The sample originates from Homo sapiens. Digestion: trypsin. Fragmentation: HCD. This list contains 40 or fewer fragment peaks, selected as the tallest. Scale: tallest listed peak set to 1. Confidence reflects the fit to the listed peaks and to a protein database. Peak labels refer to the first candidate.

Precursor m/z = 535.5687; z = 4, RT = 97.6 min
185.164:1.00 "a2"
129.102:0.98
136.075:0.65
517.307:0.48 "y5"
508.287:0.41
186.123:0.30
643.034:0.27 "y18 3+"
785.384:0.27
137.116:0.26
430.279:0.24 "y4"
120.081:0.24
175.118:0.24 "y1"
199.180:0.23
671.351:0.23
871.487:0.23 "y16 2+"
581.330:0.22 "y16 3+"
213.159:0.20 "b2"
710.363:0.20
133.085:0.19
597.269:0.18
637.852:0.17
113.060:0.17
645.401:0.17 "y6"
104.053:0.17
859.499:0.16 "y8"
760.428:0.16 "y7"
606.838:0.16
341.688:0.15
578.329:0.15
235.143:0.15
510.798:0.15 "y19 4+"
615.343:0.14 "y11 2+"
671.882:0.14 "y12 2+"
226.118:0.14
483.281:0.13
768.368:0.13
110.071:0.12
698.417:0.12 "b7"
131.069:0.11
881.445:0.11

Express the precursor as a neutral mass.
The expression (m/z − 1.00728) × 4 evaluates to 2138.246 Da.

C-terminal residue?
Arginine, R.

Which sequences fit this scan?
VIGKN[Deamidated]GKVIQEIVDKSGVVR
Match confidence: confident